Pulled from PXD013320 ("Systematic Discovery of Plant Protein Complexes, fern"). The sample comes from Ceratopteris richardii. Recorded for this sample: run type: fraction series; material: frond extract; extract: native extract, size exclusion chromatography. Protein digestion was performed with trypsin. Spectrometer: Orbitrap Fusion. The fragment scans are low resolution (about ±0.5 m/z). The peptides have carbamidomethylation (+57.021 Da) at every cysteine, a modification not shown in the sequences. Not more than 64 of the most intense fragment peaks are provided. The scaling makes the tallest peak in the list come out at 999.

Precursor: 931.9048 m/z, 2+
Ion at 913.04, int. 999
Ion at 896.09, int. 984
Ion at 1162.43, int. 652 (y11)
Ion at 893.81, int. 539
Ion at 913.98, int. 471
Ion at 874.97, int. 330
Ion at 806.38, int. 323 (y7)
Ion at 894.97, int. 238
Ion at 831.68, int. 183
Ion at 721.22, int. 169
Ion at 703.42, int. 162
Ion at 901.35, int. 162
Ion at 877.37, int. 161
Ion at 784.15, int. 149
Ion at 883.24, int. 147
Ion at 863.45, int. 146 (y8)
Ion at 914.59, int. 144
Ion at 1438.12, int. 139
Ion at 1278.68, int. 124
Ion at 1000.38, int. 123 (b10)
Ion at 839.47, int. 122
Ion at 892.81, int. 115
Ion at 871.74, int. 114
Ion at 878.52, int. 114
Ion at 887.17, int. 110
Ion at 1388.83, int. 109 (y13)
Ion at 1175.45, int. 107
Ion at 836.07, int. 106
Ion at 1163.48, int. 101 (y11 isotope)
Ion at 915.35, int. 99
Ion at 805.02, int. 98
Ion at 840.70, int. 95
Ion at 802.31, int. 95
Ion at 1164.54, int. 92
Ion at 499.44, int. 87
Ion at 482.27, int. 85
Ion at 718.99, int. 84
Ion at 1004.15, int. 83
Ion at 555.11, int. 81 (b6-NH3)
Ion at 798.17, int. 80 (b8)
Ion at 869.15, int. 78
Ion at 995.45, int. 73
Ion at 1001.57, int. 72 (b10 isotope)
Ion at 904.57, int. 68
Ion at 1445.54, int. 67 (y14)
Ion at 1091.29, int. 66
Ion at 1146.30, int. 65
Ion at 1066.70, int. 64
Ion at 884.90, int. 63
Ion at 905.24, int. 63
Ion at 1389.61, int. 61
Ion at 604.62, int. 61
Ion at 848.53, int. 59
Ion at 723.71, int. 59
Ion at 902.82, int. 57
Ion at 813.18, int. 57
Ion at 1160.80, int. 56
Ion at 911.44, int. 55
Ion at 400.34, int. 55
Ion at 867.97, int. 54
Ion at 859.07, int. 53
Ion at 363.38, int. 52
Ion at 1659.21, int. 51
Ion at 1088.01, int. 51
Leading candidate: SDQSGPEPSDGSQSDTIR - fairly high
Modifications: none
Formula: C72H115N23O35
Calculated mass: 1861.7926 Da
Precursor error: +1.3 ppm
Explained intensity: 18%
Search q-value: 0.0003
From protein: Uncharacterized protein (KP509_02G030100, A0A8T2VCI7)
Position in protein: 194-211
Precursor neutral mass: 1861.795 Da
Order taken from the database: S1-S4, P6-E7, S9-D10, S12-R18